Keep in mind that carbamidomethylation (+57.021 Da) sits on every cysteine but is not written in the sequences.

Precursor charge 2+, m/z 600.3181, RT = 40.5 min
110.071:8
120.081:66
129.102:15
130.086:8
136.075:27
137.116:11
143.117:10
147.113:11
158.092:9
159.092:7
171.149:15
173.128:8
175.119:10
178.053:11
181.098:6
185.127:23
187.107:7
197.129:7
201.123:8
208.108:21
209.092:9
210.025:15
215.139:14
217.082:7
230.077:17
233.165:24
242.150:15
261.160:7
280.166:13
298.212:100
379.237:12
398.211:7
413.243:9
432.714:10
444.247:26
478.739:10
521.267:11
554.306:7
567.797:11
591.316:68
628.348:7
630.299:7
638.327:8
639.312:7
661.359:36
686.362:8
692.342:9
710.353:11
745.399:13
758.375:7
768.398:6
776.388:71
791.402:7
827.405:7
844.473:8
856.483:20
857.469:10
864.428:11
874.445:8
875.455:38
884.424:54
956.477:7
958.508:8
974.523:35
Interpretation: QPVVDTFDIR[+10.0083] (near certain)
Error: -0.4 ppm
Bond coverage: 7 of 9
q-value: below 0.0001
Protein match: Histone-arginine methyltransferase CARM1 (CARM1, Q86X55)
Taxon: Homo sapiens
Precursor neutral mass: 1198.622 Da
Residues whose order the peaks leave open: Q1-P2, T6-F7
Peak labels: 120.081 is imm(F) | 185.127 is y1 | 197.129 is internal-PV | 208.108 is b2-H2O | 209.092 is b2-NH3 | 217.082 is internal-DT | 298.212 is y2 | 413.243 is y3 | 521.267 is b5-H2O | 591.316 is prec-H2O(2+) | 661.359 is y5 | 758.375 is y6-H2O | 776.388 is y6 | 875.455 is y7 | 884.424 is b8-H2O | 974.523 is y8

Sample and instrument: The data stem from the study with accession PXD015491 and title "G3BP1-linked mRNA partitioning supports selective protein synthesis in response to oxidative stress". The sample was taken from Homo sapiens. Sample details: strain: PC-3; material: cells; extract: streptavidin pull-down of APEX-biotinylated proteins; silac mix: light empty-vector APEX control and heavy APEX-G3BP1. Proteins were cut into peptides with trypsin. The spectra come from Orbitrap Fusion Lumos, and fragmentation was by HCD.